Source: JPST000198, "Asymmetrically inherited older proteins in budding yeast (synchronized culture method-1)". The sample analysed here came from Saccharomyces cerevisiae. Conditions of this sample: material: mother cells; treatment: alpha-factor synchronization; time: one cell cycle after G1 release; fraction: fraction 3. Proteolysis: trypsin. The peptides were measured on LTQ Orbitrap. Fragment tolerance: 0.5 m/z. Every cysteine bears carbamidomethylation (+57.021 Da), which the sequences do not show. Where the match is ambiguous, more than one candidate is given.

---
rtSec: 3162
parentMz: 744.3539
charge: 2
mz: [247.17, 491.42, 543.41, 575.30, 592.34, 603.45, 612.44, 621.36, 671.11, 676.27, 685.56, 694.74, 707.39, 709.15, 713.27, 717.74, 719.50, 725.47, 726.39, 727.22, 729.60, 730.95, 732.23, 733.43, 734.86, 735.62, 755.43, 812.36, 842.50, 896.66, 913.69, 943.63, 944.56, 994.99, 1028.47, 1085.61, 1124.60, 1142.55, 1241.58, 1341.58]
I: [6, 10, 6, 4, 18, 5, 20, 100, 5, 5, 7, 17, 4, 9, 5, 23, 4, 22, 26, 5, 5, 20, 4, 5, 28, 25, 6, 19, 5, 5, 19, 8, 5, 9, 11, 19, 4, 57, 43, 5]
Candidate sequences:
  FVVGGDTGYTTQDK (near certain)
PTMs: none | Chemical formula: C65H98N16O24 | Cleavages seen: 10 of 13 | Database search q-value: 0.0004 | Protein match: Verprolin (VRP1, P37370) | Residues: 490-503
Matched peaks:
y(4) 491.42
y(5) 592.34
y(6) 755.43
y(7) 812.36
y(9) 1028.47
y(10) 1085.61
y(10)++ 543.41
y(11) 1142.55
y(12) 1241.58
y(12)++ 621.36
y(13)++ 671.11
b(2) 247.17
b(7) 676.27
b(8) 733.43
b(13) 1341.58
y(11)-H2O 1124.60
y(12)-H2O++ 612.44